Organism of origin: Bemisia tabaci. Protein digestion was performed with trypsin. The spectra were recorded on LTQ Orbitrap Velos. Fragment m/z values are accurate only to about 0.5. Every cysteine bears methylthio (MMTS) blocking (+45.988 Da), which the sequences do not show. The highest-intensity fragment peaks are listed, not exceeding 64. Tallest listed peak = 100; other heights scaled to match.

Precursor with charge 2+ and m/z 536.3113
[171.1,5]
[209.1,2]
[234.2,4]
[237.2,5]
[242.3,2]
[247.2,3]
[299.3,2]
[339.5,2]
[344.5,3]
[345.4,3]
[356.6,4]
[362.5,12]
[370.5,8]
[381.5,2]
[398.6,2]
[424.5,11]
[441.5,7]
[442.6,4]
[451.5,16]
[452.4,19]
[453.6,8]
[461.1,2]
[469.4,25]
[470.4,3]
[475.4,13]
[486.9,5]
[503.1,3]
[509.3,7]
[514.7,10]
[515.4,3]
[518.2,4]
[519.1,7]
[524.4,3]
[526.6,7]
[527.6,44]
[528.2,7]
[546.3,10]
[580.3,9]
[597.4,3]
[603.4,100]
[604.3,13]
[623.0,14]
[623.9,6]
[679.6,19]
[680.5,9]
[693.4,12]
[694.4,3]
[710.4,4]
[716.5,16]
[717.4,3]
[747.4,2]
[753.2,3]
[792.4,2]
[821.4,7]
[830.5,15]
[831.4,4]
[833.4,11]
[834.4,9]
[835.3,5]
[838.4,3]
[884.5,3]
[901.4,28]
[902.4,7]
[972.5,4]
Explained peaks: 171.1 = b2 | 234.2 = y2 | 242.3 = b3 | 362.5 = y3 | 452.4 = b5-NH3 | 453.6 = b5-NH3+i | 469.4 = b5 | 470.4 = b5+i | 475.4 = y4 | 509.3 = b6-NH3 | 527.6 = precursor-H2O²⁺ | 546.3 = y5 | 580.3 = b7-NH3 | 597.4 = b7 | 603.4 = y6 | 604.3 = y6+i | 693.4 = b8-NH3 | 694.4 = b8-NH3+i | 710.4 = b8 | 716.5 = y7 | 717.4 = y7+i | 821.4 = b9-NH3 | 830.5 = y8 | 831.4 = y8+i | 838.4 = b9 | 884.5 = y9-NH3 | 901.4 = y9 | 902.4 = y9+i | 972.5 = y10
Interpretation: VAANLGAIQSK
ID confidence: 99%
Not ruled out: none
Mods: none
Theoretical neutral mass: 1070.6084 Da
Mass error: -0.3 ppm
Intensity explained: 65%
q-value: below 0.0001
Protein match: Very long-chain specific acyl-CoA dehydrogenase, mitochondrial (BEMITA_LOCUS10862, A0A9P0ADV2)
Protein positions: 601-611
Organism: Bemisia tabaci
Measured neutral mass: 1070.608 Da
Stretches of unproven order: S10-K11